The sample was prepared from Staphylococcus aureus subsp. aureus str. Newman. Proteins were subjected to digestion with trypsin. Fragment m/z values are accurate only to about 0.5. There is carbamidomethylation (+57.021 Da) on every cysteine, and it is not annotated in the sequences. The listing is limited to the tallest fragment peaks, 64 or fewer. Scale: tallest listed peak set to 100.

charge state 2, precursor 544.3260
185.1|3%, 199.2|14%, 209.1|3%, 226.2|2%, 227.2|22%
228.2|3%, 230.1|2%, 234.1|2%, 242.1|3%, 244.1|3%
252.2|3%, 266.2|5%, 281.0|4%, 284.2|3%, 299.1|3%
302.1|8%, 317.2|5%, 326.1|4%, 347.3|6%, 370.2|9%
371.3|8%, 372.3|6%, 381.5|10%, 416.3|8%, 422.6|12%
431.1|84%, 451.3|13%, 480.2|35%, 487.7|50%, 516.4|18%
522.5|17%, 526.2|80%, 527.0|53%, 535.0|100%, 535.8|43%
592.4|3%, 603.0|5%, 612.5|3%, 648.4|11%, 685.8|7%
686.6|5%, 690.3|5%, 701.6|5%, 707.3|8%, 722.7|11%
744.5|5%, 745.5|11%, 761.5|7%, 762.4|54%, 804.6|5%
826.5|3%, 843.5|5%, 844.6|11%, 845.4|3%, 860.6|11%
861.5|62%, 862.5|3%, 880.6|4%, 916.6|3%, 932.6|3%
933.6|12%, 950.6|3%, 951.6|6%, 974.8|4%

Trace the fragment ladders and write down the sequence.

Precursor record: m/z 544.3260 | charge 2+ | neutral mass 1086.637 Da.

The y ions, taken from the C-terminus, build up from water plus a proton (19.018):
y2 284.2: +265.2 = tentatively H + K/Q, order unknown
y? 648.4: +364.2 = an unassigned stretch
y? 762.4: +114.0 = N
y? 861.5: +99.1 = V
Spacing between the final y ion and MH+: 226.1 = tentatively E + P, or L/I + L/I, order unknown

The b series is read from the N-terminus and starts from a proton (1.007):
b2 227.2: +226.2 = tentatively E + P, or L/I + L/I, order unknown
b? 804.6: +577.4 = an unassigned stretch
b? 933.6: +129.0 = E
Difference between MH+ less water and the last b ion: 136.0 = an unassigned stretch

These steps get as far as [gap 226.2]VN[gap 364.2]E[gap 136.0], leaving the gaps open.

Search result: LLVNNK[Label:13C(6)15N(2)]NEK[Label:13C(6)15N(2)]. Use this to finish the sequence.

LL accounts for the 226.2 gap (calc. 226.168).
NK[Label:13C(6)15N(2)]N accounts for the 364.2 gap (calc. 364.195).
K[Label:13C(6)15N(2)] accounts for the 136.0 gap (calc. 136.109).
Whole peptide: calculated 1086.637 Da, measured 1086.637.

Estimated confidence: 0.99
Interpreted peaks: 199.2 = a2, 227.2 = b2, 266.2 = y2-H2O, 284.2 = y2, 431.1 = y7++, 487.7 = y8++, 516.4 = y4-H2O, 535.0 = precursor-H2O++, 648.4 = y5, 744.5 = y6-H2O, 745.5 = y6-NH3, 762.4 = y6, 804.6 = b7, 843.5 = y7-H2O, 844.6 = y7-NH3, 845.4 = y7-NH3 M+1, 861.5 = y7, 862.5 = y7 M+1, 916.6 = b8-NH3, 933.6 = b8